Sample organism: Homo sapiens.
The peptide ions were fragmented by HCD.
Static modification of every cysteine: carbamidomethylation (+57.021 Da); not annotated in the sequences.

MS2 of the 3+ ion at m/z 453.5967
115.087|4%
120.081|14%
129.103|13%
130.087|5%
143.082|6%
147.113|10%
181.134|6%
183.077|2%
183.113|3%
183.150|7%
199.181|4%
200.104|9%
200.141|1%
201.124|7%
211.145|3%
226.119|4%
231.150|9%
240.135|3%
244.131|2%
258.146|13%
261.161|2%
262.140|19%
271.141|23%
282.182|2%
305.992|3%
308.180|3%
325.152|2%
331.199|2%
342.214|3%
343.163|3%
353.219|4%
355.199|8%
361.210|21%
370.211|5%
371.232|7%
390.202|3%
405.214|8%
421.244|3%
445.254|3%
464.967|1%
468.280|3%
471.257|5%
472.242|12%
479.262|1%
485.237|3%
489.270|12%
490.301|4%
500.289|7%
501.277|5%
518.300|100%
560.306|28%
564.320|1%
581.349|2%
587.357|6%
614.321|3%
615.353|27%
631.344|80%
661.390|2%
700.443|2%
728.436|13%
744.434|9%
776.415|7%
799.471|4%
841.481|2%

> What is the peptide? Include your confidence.
KELFPIAAQVDK (confident)

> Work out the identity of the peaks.
147.113: y1, 262.140: y2, 361.210: y3, 489.270: y4, 560.306: y5, 631.344: y6, 744.434: y7, 841.481: y8, 421.244: y8²⁺, 258.146: b2, 371.232: b3, 518.300: b4, 615.353: b5, 308.180: b5²⁺, 728.436: b6, 799.471: b7, 129.103: y1-H2O, 130.087: y1-NH3, 244.131: y2-H2O, 471.257: y4-H2O, 472.242: y4-NH3, 614.321: y6-NH3, 240.135: b2-H2O, 353.219: b3-H2O, 500.289: b4-H2O, 501.277: b4-NH3, 490.301: a4, 587.357: a5, 700.443: a6, 115.087: int AA-CO, 143.082: int AA, 183.150: int PI-CO, 200.104: int AQ, 211.145: int PI, 261.161: int LF, 271.141: int AAQ, 282.182: int PIA, 343.163: int QVD, 370.211: int AAQV, 390.202: int ELF, 120.081: imm. F

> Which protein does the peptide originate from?
Short-chain specific acyl-CoA dehydrogenase, mitochondrial (ACADS, P16219), residues 51 to 62.

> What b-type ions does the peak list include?
b2, b3, b4, b5, b6 and b7.